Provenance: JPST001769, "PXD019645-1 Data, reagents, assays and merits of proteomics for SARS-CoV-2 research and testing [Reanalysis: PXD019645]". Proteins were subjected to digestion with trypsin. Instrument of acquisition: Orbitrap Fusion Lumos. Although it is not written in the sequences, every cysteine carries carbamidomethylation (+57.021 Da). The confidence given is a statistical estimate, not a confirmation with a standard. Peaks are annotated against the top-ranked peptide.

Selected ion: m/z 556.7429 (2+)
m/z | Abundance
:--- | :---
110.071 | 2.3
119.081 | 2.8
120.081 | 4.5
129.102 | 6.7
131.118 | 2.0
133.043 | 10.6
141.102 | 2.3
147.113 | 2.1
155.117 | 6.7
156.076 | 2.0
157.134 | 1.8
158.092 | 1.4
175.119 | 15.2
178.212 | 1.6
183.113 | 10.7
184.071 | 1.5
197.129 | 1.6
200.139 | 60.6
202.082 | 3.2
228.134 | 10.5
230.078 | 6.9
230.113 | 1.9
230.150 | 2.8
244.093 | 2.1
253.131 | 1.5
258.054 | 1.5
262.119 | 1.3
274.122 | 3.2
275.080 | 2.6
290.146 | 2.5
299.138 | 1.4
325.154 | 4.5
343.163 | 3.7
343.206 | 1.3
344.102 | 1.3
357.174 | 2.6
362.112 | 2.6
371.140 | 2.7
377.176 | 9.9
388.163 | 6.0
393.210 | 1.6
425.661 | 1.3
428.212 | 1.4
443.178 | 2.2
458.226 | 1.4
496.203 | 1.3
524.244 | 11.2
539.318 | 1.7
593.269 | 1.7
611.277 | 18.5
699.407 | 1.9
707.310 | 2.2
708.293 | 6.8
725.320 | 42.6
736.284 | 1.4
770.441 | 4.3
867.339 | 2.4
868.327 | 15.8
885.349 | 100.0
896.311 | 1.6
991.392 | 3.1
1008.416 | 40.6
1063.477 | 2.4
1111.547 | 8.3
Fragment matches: 120.081 -> F immonium; 133.043 -> C(cam) immonium; 158.092 -> y1-NH3; 175.119 -> y1; 184.071 -> int. NS-H2O; 200.139 -> a2; 202.082 -> int. NS; 228.134 -> b2; 274.122 -> int. LC; 275.080 -> int. CN; 290.146 -> y2; 344.102 -> int. CNS-H2O; 362.112 -> int. CNS; 371.140 -> b3-NH3; 377.176 -> y3; 388.163 -> b3; 443.178 -> y7²⁺; 524.244 -> y4; 593.269 -> y5-H2O; 611.277 -> y5; 707.310 -> y6-H2O; 708.293 -> y6-NH3; 725.320 -> y6; 867.339 -> y7-H2O; 868.327 -> y7-NH3; 885.349 -> y7
Peptide call: NLCNSFSDR, probability 99%
Mods: only the fixed ones; Molecular formula: C44H69N15O17S; Theoretical neutral mass: 1111.4717 Da; Precursor mass error: -0.4 ppm; Share of listed intensity explained: 70%; Bond coverage: 7 of 8; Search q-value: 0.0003; Order taken from the database: N1-L2